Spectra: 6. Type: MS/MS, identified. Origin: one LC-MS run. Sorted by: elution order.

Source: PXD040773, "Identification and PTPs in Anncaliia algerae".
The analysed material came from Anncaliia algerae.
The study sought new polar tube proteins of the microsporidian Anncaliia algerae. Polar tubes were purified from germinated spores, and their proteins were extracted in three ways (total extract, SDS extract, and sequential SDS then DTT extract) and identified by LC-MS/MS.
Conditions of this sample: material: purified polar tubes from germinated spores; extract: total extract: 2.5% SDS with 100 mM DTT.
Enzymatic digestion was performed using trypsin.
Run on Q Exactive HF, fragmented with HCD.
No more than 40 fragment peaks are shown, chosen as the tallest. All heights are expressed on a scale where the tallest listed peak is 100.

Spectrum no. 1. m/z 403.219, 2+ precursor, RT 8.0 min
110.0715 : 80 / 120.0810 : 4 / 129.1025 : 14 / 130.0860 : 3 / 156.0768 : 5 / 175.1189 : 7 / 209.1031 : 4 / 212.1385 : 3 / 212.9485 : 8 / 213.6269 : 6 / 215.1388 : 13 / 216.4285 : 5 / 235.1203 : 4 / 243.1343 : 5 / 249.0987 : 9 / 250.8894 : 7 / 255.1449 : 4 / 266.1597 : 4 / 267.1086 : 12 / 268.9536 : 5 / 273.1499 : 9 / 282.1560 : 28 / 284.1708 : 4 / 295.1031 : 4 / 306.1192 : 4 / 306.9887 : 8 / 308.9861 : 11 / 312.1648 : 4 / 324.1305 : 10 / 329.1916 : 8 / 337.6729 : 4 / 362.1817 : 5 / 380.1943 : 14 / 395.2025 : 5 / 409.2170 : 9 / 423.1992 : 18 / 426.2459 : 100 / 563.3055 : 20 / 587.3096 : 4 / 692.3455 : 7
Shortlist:
1. IEHPGPR | 98%
Molecular formula: C35H56N12O10
Explained intensity: 71%
Taxon: Anncaliia algerae
Ion assignments:
ion	m/z
imm. H	110.07
y1	175.12
y4++	213.63
a2	215.14
int(HP)	235.12
b2	243.13
int(EH-H2O)	249.10
y2-NH3	255.14
int(EH)	267.11
y5++	282.16
y3-NH3	312.16
y3	329.19
y6-H2O++	337.67
b3-H2O	362.18
b3	380.19
y4-NH3	409.22
y4	426.25
y5	563.31
y6	692.35

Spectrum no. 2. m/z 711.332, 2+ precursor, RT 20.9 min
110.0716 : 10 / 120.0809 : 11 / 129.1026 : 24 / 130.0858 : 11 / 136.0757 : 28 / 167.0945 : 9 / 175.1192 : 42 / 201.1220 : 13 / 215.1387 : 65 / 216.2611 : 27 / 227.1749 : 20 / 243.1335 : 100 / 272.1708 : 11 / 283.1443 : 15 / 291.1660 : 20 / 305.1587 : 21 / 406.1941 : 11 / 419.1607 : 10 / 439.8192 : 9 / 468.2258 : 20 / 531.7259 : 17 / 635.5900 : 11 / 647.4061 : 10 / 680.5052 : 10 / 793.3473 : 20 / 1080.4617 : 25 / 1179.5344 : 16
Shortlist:
1. LEVGTESNWDGSK | 90%
Molecular formula: C60H92N16O24
Explained intensity: 53%
Taxon: Anncaliia algerae
Ion assignments:
ion	m/z
y1-H2O	129.10
y1-NH3	130.09
a2	215.14
b2	243.13
y3	291.17
y4	406.19
y10-H2O++	531.73
y7	793.35
y10	1080.46
y11	1179.53

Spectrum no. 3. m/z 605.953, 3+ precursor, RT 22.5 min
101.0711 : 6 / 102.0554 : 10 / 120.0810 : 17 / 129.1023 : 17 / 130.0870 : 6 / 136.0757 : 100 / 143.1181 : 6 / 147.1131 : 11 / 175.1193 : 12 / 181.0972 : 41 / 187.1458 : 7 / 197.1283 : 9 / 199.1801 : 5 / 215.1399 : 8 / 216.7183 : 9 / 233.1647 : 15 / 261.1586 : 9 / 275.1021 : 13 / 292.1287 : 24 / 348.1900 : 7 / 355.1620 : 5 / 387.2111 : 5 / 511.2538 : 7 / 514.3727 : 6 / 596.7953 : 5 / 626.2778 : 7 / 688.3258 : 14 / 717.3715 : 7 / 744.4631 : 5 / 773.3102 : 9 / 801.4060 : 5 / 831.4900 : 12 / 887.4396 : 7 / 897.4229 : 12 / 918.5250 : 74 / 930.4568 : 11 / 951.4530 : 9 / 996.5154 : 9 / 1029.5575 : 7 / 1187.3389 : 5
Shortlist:
1. SSLREDIELM(+15.99)DYNSK | 99%
Molecular formula: C75H122N20O30S
Explained intensity: 37%
Taxon: Anncaliia algerae
Ion assignments:
ion	m/z
imm. E	102.06
y1-H2O	129.10
y1-NH3	130.09
imm. Y	136.08
y1	147.11
y3	348.19
y4	511.25
y5	626.28
b6	688.33
y6	773.31
b7	801.41
b8	930.46

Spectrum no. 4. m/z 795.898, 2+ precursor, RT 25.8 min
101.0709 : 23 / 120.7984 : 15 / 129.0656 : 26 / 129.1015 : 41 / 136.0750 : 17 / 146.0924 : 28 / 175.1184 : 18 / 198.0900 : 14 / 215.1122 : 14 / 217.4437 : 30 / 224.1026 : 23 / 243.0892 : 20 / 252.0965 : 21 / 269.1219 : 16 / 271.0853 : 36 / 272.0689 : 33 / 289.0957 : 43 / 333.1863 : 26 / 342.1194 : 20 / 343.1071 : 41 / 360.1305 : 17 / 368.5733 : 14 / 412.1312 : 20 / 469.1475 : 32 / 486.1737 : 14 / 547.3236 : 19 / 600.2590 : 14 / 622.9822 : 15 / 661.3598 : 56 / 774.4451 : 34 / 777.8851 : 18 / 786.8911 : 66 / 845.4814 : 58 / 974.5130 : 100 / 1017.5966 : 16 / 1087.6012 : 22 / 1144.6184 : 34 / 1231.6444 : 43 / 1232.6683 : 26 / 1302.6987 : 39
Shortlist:
1. QC(+57.02)ASGLEAINTIASR | 99%
Molecular formula: C64H111N21O24S
Explained intensity: 64%
Taxon: Anncaliia algerae
Ion assignments:
ion	m/z
a1	101.07
y1	175.12
b2-H2O	271.09
b2-NH3	272.07
b2	289.10
y3	333.19
b3-H2O	342.12
b3-NH3	343.11
b3	360.13
b5-H2O	486.17
y5	547.32
y6	661.36
y7	774.45
precursor-H2O++	786.89
y8	845.48
y9	974.51
y10	1087.60
y11	1144.62
y12	1231.64
y13	1302.70

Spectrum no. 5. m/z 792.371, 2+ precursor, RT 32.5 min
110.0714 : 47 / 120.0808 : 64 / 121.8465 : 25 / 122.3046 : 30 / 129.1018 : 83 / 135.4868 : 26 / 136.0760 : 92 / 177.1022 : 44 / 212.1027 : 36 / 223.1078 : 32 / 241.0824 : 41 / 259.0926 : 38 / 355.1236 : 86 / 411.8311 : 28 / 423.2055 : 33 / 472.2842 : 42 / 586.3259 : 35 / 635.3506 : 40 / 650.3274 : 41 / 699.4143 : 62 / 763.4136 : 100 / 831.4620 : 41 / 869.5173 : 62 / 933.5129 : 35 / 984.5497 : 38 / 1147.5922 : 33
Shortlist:
1. EENYDGILNLTM(+15.99)R | 90%
Molecular formula: C66H106N18O25S
Explained intensity: 51%
Taxon: Anncaliia algerae
Ion assignments:
ion	m/z
imm. Y	136.08
b2-H2O	241.08
b2	259.09
b3-H2O	355.12
y3	423.21
y5	650.33
y6-CH4SO	699.41
y6	763.41
y8-CH4SO	869.52
y8	933.51
y9-CH4SO	984.55

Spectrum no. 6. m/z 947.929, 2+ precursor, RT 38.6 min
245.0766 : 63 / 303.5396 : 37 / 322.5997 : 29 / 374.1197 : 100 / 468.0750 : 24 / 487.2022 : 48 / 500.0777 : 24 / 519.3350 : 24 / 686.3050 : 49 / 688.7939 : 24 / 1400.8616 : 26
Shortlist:
1. (+42.01)-SDEIQALVIDNGSGM(+15.99)C(+57.02)K | 90%
Molecular formula: C76H127N21O31S2
Explained intensity: 58%
Taxon: Anncaliia algerae
Ion assignments:
ion	m/z
b2	245.08
b3	374.12
b4	487.20
b6	686.31